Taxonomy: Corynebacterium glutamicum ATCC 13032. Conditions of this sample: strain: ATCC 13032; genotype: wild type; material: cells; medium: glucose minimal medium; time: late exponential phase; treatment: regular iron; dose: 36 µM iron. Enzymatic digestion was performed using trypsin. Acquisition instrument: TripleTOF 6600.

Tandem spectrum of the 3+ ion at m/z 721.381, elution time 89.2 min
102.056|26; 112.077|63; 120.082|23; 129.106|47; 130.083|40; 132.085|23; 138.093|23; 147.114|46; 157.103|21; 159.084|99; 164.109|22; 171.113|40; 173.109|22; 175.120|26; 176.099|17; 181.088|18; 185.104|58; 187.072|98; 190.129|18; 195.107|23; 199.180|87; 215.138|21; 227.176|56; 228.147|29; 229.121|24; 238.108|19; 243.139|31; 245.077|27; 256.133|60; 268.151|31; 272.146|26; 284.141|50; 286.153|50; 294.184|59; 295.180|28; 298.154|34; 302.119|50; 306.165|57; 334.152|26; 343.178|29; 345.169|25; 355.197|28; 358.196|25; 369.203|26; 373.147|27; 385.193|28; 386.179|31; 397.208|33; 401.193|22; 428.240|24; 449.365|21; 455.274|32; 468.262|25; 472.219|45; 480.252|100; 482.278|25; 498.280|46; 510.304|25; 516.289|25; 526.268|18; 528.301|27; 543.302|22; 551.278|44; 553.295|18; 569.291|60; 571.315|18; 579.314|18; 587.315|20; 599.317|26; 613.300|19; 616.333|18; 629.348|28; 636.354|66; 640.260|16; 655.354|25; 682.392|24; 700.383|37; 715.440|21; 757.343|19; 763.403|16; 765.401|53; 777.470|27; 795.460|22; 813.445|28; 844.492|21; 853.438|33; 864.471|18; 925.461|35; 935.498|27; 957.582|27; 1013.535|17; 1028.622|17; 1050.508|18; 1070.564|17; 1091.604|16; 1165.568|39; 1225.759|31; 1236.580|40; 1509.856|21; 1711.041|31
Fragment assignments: 102.06 is imm(E) | 120.08 is imm(F) | 147.11 is y1+ | 199.18 is a2+ | 227.18 is b2+ | 294.18 is y2+ | 343.18 is internal-GVW | 468.26 is y8++ | 472.22 is internal-EGVW | 480.25 is y3+ | 636.35 is y5+ | 700.38 is b7+ | 765.40 is y6+ | 795.46 is b8-H2O+ | 864.47 is y7+ | 935.50 is y8+ | 1050.51 is y9+ | 1236.58 is y11+
Best match: ILATTAELIGEDAVEGVWFK
Confidence in the match: 99%
Formula: C100H156N22O31 | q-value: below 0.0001 | From protein: Phosphoenolpyruvate carboxylase (ppc, P12880) | Location: 338-357 | Protein's organism: Corynebacterium glutamicum | Observed mass: 2161.121 Da | Stretches of unproven order: A3-E7, G10-E11, G16-V17